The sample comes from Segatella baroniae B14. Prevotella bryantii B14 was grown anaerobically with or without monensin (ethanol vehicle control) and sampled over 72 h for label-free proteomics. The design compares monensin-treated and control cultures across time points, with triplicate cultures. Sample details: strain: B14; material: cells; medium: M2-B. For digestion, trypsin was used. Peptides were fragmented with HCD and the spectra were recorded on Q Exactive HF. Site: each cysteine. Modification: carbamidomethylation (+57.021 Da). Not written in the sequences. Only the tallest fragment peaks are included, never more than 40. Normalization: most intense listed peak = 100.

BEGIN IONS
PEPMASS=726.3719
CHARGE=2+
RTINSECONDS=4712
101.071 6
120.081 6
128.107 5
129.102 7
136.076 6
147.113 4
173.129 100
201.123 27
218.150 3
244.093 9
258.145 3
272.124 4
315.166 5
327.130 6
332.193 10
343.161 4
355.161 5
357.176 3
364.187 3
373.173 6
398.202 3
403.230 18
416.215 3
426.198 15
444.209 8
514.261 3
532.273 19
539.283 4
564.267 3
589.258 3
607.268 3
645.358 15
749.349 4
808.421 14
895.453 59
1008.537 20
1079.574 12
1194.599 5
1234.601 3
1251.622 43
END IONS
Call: TVGDAISYIEANAK 99%
Modifications: none
Elemental formula: C63H102N16O23
Backbone bonds with an ion: 12 of 13
From protein: Acyl carrier protein (acpP, D8DXQ0)
Neutral mass: 1450.729 Da
Order taken from the database: T1-V2
What each peak is: y1-H2O at 129.102, imm. Y at 136.076, y1 at 147.113, a2 at 173.129, b2 at 201.123, y2 at 218.150, int GDA at 244.093, b3 at 258.145, int VGD at 272.124, y3-NH3 at 315.166, y3 at 332.193, int VGDA at 343.161, b4-H2O at 355.161, int GDAI at 357.176, int ISY at 364.187, b4 at 373.173, y4 at 403.230, a5 at 416.215, b5-H2O at 426.198, b5 at 444.209, y5-H2O at 514.261, y5 at 532.273, b6-H2O at 539.283, y6 at 645.358, y7 at 808.421, y8 at 895.453, y9 at 1008.537, y10 at 1079.574, y11 at 1194.599, b12 at 1234.601, y12 at 1251.622